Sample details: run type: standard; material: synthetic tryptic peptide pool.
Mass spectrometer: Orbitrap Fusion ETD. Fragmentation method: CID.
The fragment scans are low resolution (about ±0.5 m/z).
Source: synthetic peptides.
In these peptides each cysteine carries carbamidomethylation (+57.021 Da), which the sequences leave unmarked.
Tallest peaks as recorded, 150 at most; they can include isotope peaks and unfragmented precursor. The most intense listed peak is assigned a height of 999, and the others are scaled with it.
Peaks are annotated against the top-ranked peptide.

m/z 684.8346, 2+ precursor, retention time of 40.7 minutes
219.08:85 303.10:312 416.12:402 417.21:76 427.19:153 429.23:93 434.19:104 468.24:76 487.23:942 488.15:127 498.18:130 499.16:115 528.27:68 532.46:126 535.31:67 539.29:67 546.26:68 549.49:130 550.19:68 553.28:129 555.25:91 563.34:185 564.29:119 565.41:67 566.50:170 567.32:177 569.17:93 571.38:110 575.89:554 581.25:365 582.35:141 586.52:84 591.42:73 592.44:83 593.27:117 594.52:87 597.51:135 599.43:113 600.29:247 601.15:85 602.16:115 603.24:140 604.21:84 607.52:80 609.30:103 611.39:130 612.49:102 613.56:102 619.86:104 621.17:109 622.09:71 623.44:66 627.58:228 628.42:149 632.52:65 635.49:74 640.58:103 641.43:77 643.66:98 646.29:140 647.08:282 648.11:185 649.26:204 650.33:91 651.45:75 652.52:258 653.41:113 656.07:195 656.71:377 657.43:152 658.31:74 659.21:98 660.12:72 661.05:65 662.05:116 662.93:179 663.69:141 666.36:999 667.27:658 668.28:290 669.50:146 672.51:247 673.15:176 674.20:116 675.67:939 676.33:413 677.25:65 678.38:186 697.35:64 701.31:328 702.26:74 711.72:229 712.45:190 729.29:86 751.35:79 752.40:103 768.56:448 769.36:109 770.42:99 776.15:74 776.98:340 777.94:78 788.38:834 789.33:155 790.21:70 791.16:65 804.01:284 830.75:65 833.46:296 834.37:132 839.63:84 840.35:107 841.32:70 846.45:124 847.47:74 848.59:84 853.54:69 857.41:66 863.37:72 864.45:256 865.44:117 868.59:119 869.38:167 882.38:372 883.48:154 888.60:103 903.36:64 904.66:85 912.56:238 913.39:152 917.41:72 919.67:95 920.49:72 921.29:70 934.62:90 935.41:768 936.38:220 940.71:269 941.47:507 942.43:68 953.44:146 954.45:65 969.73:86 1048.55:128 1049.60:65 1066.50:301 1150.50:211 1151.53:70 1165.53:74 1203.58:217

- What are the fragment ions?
  303.10 y2, 416.12 y3, 487.23 y4, 600.29 y5, 701.31 y6, 788.38 y7, 935.41 y8, 468.24 y8^2+, 1150.50 y10, 575.89 y10^2+, 219.08 b2, 434.19 b4, 581.25 b5, 882.38 b8, 953.44 b9, 1066.50 b10, 1203.58 b11, 917.41 y8-H2O, 751.35 b7-H2O, 1048.55 b10-H2O, 553.28 a5, 675.67 precursor-H2O^2+, 488.15 y4 isotope, 582.35 b5 isotope, 601.15 y5 isotope, 702.26 y6 isotope, 789.33 y7 isotope, 883.48 b8 isotope, 954.45 b9 isotope, 1151.53 y10 isotope

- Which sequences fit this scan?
  * AFSQFSTLALHM(ox), 99%